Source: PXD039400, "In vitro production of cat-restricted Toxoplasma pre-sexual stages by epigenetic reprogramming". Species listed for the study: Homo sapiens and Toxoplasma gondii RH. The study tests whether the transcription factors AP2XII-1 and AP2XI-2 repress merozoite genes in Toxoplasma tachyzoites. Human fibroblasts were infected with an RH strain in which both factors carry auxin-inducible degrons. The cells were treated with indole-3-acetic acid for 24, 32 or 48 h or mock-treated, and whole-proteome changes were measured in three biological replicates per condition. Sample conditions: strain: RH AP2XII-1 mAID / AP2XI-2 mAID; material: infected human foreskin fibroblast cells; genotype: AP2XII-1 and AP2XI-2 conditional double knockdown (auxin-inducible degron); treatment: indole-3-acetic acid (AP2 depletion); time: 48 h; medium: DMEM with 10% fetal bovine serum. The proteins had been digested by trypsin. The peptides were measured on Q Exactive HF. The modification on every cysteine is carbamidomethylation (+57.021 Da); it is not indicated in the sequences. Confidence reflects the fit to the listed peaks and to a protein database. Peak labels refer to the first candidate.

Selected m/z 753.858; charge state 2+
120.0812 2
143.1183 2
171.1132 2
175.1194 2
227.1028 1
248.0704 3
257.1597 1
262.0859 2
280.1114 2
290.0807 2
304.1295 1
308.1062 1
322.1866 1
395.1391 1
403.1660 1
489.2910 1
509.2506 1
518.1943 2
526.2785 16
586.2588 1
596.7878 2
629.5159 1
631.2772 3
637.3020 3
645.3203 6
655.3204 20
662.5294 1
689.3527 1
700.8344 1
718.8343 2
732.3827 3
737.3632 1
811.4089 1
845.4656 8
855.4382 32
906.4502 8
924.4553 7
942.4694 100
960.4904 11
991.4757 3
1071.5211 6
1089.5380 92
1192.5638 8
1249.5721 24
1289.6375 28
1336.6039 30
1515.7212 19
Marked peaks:
y1: 175.1194
y2: 322.1866
y4: 526.2785
y5: 655.3204
y7: 855.4382
y8: 942.4694
y9: 1089.5380
y10: 1249.5721
y11: 1336.6039
b2: 171.1132
y4-NH3: 509.2506
y6-NH3: 737.3632
y8-H2O: 924.4553
y9-H2O: 1071.5211
a2: 143.1183
internal SC: 248.0704
internal CF-CO: 280.1114
internal CF: 308.1062
internal SCF: 395.1391
immonium F: 120.0812
Peptide: GLSCFSTVEGFFR
Estimated confidence: very high, 99%
Modifications: only the fixed ones
Theoretical neutral mass: 1505.6973 Da
Protein match: Eukaryotic translation initiation factor 4E,putative (BN1205_100160, B6K9H1)
Taxon: Toxoplasma gondii
Precursor neutral mass: 1505.701 Da
Order not fixed by the main ion series: G1-L2, T7-V8, G10-F11
Further peaks fit a co-eluting peptide: CELDLLPEPTMDLNEWKR/3 at m/z 753.70, with b2 290.0807, b3 403.1660, y3 489.2910, b4 518.1943, b5 631.2772, y5 732.3827, y6 845.4656, y7 960.4904, y10 1289.6375, y12 1515.7212